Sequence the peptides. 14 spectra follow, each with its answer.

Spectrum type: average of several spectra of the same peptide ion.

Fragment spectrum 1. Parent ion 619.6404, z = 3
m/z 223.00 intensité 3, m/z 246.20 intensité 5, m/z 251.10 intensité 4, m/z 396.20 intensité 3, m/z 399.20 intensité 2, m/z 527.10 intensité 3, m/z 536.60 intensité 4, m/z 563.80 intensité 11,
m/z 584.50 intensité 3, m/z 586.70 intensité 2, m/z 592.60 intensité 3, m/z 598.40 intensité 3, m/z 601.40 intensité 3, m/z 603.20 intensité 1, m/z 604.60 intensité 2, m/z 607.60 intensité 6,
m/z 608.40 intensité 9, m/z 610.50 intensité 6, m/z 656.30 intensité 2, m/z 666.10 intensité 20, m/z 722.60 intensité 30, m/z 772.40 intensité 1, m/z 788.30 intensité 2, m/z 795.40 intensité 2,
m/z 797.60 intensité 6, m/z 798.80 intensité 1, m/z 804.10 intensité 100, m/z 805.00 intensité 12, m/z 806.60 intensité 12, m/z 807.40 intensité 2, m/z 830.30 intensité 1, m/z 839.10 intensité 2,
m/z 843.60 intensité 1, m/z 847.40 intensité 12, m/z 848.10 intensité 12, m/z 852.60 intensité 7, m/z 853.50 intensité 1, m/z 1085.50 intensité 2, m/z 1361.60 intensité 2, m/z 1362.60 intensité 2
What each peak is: a2 = 223.00, y2 = 246.20, b2 = 251.10, b3-H2O = 396.20, b4 = 527.10, y13^3+ = 536.60, b10-H2O^2+ = 598.40, b10^2+ = 607.60, y10^2+ = 608.40, y11^2+ = 666.10, y12^2+ = 722.60, y6 = 772.40, b13-H2O^2+ = 797.60, y13^2+ = 804.10, b13^2+ = 806.60, b9 = 1085.50
Possible sequences:
- YSYLDNTVEKPWDVK 0.99

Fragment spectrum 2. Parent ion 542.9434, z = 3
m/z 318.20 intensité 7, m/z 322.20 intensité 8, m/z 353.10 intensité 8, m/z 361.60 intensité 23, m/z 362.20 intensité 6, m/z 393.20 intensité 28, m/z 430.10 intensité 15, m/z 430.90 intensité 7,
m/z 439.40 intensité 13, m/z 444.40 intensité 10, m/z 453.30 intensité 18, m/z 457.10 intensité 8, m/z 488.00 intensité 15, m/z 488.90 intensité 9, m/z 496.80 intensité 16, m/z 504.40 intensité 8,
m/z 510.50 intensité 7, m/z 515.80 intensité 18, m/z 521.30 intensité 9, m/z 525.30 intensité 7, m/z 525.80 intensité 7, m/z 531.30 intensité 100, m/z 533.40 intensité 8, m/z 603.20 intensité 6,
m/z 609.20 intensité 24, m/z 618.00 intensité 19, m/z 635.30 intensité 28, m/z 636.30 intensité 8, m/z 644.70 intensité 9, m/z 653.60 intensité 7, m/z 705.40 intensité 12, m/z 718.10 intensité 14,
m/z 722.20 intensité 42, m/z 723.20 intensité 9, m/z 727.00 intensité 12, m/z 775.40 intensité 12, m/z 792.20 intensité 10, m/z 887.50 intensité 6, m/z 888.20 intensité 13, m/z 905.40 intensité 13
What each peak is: b7^2+ = 361.60, y7^2+ = 453.30, b5 = 488.00, y10^2+ = 635.30, b7 = 722.20, b7 M+1 = 723.20, b13^2+ = 727.00, y7-H2O = 887.50, y7 = 905.40
Possible sequences:
- STLGESFC[Carbamidomethyl]TEVKIR 0.90

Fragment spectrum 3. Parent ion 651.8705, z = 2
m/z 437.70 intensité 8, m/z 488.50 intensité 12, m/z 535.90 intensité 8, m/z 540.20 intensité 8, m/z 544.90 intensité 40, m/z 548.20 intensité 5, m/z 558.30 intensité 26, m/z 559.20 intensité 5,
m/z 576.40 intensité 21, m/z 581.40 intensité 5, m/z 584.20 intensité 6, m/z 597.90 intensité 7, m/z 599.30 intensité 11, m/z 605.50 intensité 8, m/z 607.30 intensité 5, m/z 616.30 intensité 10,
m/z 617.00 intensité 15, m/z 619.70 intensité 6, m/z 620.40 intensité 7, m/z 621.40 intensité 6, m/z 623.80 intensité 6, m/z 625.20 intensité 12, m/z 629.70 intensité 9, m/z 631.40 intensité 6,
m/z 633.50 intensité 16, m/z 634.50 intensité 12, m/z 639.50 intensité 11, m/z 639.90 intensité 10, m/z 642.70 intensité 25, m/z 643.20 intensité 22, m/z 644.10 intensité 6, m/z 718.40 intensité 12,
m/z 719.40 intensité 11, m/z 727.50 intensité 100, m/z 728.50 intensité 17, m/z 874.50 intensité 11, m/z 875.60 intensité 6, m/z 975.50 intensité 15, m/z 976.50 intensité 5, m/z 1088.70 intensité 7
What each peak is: y8^2+ = 437.70, y9^2+ = 488.50, y10^2+ = 544.90, a5 = 548.20, b5-H2O = 558.30, b5-H2O M+1 = 559.20, b5 = 576.40, precursor-H2O^2+ = 643.20, y7 = 727.50, y7 M+1 = 728.50, y8 = 874.50, y8 M+1 = 875.60, y9 = 975.50, y9 M+1 = 976.50, y10 = 1088.70
Possible sequences:
- TIITM[Oxidation]PPATITK 0.90

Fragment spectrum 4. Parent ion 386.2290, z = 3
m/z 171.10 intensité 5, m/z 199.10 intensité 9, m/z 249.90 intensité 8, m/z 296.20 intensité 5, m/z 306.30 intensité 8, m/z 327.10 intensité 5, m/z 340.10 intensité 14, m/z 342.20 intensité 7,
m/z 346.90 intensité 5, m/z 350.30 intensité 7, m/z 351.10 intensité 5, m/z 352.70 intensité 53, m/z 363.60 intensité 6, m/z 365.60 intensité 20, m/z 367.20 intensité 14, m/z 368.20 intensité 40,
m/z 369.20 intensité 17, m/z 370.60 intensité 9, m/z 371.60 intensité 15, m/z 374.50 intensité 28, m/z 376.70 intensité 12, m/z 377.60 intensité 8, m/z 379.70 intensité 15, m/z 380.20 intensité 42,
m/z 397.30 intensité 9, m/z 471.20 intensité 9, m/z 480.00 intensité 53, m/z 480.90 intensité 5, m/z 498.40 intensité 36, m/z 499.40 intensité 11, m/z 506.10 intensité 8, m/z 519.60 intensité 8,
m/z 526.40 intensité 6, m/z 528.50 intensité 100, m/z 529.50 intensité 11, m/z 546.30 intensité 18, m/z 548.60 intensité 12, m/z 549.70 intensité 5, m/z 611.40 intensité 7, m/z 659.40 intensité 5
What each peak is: a2 = 171.10, b2 = 199.10, y4^2+ = 249.90, y5^2+ = 306.30, y9^3+ = 352.70, y6^2+ = 379.70, y3 = 397.30, y8^2+ = 480.00, y4 = 498.40, y4 M+1 = 499.40, b9^2+ = 506.10, y9^2+ = 528.50, b5 = 546.30, y5 = 611.40, b6 = 659.40
Possible sequences:
- TPSLFITIHK 0.99

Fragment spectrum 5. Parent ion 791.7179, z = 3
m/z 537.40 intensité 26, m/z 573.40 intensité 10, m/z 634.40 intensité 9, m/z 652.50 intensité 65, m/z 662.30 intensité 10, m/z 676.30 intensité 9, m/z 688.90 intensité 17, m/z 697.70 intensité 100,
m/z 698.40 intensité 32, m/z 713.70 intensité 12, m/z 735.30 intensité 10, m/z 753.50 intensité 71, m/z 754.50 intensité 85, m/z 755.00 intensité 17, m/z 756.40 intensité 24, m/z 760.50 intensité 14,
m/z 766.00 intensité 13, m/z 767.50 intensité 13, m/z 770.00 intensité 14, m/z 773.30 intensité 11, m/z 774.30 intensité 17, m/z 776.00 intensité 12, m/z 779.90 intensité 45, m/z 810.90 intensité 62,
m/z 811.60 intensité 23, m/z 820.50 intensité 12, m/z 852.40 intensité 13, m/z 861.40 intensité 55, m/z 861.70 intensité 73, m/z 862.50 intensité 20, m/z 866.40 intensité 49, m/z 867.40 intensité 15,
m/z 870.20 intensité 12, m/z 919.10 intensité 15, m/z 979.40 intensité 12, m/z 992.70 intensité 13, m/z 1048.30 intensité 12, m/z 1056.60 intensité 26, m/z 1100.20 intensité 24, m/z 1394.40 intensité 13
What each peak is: y4 = 537.40, b5 = 573.40, y5-H2O = 634.40, y5 = 652.50, b11^2+ = 662.30, b12-H2O^2+ = 688.90, b12^2+ = 697.70, y6 = 753.50, b13^2+ = 754.50, b14^2+ = 810.90, b15^2+ = 861.70, y7 = 866.40, y7 M+1 = 867.40, b16^2+ = 919.10, y8 = 979.40, b17^2+ = 992.70, b18^2+ = 1056.60, b19^2+ = 1100.20
Possible sequences:
- TDINELM[Oxidation]NTFQALITDFQSR 0.90

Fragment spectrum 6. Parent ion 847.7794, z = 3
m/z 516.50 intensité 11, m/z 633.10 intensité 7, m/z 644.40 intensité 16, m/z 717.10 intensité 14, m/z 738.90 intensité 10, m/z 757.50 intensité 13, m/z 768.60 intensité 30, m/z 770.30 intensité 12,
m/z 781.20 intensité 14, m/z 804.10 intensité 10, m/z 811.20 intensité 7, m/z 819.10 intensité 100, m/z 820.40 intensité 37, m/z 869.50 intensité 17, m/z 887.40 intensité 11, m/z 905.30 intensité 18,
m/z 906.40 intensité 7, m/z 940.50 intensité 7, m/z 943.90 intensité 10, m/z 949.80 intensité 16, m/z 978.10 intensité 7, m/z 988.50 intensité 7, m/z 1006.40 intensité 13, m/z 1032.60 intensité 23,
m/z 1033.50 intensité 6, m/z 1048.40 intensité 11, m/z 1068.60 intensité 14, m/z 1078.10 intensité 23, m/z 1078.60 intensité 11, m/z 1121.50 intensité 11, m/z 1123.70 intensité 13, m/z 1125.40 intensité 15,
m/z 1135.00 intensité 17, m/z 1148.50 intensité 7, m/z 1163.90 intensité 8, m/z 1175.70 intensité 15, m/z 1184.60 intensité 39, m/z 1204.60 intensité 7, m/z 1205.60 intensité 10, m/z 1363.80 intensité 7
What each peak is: y4 = 516.50, y5 = 644.40, y6 = 757.50, y12^2+ = 768.60, y13^2+ = 819.10, b14-H2O^2+ = 820.40, b8-H2O = 887.40, b8 = 905.30, b8 M+1 = 906.40, b16-H2O^2+ = 940.50, b16^2+ = 949.80, b9-H2O = 988.50, b9 = 1006.40, y8 = 1048.40, b18^2+ = 1078.10, b19^2+ = 1135.00, y19^2+ = 1163.90, b20^2+ = 1184.60
Possible sequences:
- TLTYPETVTPYNIYQLQELVR 0.90

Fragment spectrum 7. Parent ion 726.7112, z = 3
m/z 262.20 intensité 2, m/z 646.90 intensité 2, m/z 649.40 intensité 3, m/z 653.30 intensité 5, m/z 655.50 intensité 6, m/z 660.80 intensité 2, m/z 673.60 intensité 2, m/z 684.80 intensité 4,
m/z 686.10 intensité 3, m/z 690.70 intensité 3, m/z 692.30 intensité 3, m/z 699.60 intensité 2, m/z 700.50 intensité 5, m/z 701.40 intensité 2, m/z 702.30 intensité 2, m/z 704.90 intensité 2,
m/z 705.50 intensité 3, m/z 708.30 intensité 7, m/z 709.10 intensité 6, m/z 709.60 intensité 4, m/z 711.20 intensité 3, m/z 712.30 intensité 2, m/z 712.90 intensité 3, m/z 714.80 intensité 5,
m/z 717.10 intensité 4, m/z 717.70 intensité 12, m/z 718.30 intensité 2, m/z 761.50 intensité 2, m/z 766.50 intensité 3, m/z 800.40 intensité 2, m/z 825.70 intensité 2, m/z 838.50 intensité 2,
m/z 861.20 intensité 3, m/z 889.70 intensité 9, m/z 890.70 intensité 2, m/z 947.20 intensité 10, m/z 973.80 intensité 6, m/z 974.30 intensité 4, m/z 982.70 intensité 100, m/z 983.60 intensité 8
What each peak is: y6 = 708.30, y13^2+ = 761.50, y14^2+ = 825.70, y15^2+ = 861.20, y16^2+ = 889.70, y17^2+ = 947.20, y18^2+ = 982.70
Possible sequences:
- TIADGAQTQHLGNYTFSIIK 0.90

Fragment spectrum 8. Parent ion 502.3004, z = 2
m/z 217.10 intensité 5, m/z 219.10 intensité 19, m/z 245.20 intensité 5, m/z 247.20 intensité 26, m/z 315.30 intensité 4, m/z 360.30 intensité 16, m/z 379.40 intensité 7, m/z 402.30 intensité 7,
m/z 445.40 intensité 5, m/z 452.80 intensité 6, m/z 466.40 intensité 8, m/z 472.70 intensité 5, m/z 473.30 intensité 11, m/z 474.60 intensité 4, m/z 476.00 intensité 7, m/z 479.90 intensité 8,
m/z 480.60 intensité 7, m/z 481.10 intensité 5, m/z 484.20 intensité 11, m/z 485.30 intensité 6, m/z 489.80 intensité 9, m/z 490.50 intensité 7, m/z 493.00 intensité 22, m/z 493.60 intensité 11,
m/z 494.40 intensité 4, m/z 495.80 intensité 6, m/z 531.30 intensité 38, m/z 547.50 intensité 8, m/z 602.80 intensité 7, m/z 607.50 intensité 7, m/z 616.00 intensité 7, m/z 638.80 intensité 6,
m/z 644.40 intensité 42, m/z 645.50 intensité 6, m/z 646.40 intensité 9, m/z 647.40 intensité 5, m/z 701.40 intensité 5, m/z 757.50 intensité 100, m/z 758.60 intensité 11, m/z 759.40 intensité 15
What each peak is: a2 = 219.10, b2 = 247.20, b3 = 360.30, y6^2+ = 379.40, y3 = 402.30, a4 = 445.40, y7^2+ = 452.80, b4 = 473.30, precursor-H2O^2+ = 493.60, y4 = 531.30, y5 = 644.40, y5 M+1 = 645.50, y6 = 757.50, y6 M+1 = 758.60
Possible sequences:
- VFLIENLR 0.99

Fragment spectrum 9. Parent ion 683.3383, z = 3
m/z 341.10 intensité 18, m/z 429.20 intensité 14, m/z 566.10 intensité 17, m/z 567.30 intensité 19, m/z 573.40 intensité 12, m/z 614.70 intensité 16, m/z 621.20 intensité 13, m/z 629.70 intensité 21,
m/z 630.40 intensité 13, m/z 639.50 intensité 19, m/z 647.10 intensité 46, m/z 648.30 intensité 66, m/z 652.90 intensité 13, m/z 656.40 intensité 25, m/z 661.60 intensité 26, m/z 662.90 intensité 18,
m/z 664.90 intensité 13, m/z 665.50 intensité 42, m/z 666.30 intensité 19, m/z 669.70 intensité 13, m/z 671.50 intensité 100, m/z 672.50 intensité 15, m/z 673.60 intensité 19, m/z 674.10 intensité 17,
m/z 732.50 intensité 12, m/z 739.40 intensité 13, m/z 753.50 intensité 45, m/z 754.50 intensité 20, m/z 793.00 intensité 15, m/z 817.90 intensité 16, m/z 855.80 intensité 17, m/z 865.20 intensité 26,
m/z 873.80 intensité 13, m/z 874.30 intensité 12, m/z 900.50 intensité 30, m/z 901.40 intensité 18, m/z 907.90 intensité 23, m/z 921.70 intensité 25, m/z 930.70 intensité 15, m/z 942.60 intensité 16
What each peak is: b11-H2O^2+ = 566.10, y5 = 567.30, y11^2+ = 573.40, b12-H2O^2+ = 639.50, y12^2+ = 647.10, b12^2+ = 648.30, b7-NH3 = 739.40, y7 = 753.50, y7 M+1 = 754.50, y16^2+ = 874.30, y8 = 900.50, y8 M+1 = 901.40, b17^2+ = 907.90, y17^2+ = 930.70, b18-H2O^2+ or b9-H2O = 942.60
Possible sequences:
- STLLNNLFGTSFSVM[Oxidation]DASK 0.90

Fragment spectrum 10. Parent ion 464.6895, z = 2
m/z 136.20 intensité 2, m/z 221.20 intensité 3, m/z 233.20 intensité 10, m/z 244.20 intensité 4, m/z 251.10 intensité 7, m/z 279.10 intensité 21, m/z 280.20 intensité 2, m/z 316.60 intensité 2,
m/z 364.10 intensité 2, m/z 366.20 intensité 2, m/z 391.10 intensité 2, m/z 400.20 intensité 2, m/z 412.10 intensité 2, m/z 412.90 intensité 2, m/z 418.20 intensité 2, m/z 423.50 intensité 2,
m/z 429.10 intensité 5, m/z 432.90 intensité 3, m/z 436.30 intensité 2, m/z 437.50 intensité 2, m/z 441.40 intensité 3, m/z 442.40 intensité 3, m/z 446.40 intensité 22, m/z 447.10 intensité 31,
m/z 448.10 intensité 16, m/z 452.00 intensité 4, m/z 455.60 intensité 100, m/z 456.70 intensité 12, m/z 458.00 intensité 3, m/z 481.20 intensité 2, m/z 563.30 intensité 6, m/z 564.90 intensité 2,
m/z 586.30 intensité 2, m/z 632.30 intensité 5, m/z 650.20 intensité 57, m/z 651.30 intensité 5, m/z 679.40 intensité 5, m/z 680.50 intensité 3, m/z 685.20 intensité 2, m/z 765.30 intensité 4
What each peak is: y2 = 244.20, a2 = 251.10, b2 = 279.10, b3 = 366.20, y3 = 391.10, precursor-H2O^2+ = 455.60, b4 = 481.20, y5 = 563.30, y6-H2O = 632.30, y6 = 650.20, y6 M+1 = 651.30, b6 = 685.20, y7 = 765.30
Possible sequences:
- YDSDGM[Oxidation]PK 0.99

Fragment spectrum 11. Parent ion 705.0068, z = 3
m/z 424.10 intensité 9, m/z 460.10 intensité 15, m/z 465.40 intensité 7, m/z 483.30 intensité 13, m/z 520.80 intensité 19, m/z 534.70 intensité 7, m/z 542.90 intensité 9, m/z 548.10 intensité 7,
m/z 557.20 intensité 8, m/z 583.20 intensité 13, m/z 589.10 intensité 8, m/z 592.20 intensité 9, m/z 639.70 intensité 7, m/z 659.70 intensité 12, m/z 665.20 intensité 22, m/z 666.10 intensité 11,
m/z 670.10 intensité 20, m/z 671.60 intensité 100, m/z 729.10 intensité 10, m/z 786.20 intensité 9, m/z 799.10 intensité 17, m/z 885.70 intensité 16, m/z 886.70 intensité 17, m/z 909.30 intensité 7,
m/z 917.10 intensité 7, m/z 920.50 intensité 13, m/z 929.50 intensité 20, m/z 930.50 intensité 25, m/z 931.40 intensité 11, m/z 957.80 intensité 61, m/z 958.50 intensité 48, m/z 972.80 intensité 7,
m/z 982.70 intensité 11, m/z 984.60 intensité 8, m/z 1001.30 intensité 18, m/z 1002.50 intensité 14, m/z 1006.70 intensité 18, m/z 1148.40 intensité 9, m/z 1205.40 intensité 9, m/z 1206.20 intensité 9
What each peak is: y7^2+ = 465.40, b10^2+ = 483.30, b11^2+ = 557.20, b12-H2O^2+ = 583.20, b12^2+ = 592.20, y5 = 670.10, y11^2+ = 671.60, y12^2+ = 729.10, y13^2+ = 786.20, y6 = 799.10, y15^2+ = 885.70, y16-H2O^2+ = 920.50, y16^2+ = 929.50, y7 = 930.50, y7 M+1 = 931.40, y17^2+ = 957.80, y8 = 1001.30, y18^2+ = 1006.70, y9 = 1148.40, y10 = 1205.40
Possible sequences:
- TPGSSLIDHGFAMEFNYVK 0.99

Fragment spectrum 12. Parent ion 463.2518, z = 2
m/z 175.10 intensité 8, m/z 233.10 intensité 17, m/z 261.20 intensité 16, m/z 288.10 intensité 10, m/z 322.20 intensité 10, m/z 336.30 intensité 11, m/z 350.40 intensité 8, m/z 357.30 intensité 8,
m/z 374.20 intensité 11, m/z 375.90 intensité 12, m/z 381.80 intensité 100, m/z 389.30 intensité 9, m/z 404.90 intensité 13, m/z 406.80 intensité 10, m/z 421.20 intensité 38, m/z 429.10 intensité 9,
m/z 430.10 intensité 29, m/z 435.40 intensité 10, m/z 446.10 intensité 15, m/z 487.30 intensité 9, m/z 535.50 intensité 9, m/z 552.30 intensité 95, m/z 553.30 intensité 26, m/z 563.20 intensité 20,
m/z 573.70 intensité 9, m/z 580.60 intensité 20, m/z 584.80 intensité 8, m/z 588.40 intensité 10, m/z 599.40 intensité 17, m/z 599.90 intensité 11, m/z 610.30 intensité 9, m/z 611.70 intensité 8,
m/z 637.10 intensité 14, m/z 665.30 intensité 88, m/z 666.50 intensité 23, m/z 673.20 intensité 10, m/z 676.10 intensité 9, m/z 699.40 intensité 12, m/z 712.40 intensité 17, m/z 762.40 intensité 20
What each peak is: y1 = 175.10, a2 = 233.10, b2 = 261.20, y2 = 322.20, b3 = 374.20, y6^2+ = 381.80, y3 = 421.20, b4-H2O = 487.30, y4 = 552.30, y4 M+1 = 553.30, y5 = 665.30, y6 = 762.40
Possible sequences:
- YPIMVFR 0.99

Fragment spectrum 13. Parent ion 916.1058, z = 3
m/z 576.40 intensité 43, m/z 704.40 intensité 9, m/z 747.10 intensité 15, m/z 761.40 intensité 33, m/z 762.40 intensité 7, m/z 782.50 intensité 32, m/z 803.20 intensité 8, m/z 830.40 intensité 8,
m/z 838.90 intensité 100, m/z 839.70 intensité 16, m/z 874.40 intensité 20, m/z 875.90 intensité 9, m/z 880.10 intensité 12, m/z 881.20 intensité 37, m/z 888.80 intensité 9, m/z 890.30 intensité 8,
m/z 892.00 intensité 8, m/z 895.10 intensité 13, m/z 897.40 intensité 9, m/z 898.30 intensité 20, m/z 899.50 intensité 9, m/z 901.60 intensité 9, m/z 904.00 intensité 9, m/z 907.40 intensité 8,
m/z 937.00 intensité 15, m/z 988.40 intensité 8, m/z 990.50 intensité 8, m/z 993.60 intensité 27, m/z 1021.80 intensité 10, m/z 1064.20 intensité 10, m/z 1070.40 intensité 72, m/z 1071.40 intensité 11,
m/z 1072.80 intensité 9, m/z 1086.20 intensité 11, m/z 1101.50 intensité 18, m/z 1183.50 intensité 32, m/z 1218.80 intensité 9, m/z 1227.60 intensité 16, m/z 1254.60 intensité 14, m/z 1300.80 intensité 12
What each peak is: y6 = 576.40, y7 = 704.40, y15^2+ = 747.10, y8 = 761.40, y8 M+1 = 762.40, y16^2+ = 782.50, y17^2+ = 838.90, y9 = 874.40, y18^2+ = 888.80, b17^2+ = 937.00, y20^2+ = 990.50, b18^2+ = 993.60, b19^2+ = 1021.80, y21^2+ = 1064.20, b9 = 1070.40, b9 M+1 = 1071.40, b20^2+ = 1086.20, y11 = 1101.50, b10 = 1183.50, y24^2+ = 1227.60, b11 = 1254.60, b25^2+ = 1300.80
Possible sequences:
- YEPTEFFGVIASSGC[Carbamidomethyl]NILGQPSSSAK 0.90

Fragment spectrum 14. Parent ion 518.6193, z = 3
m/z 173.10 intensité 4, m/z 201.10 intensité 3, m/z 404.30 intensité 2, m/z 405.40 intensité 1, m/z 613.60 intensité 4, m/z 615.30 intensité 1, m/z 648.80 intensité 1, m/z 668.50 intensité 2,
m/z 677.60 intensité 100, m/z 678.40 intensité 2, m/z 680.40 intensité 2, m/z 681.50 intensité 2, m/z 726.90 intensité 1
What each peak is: a2 = 173.10, b2 = 201.10, y11^2+ = 613.60, y13-H2O^2+ = 668.50, y13^2+ = 677.60
Possible sequences:
- TVGASQGGLVHTIWK 0.90

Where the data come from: The sample was sourced from Schizosaccharomyces pombe. Acquired with CID fragmentation. MS2 resolution: low (0.5 m/z tolerance).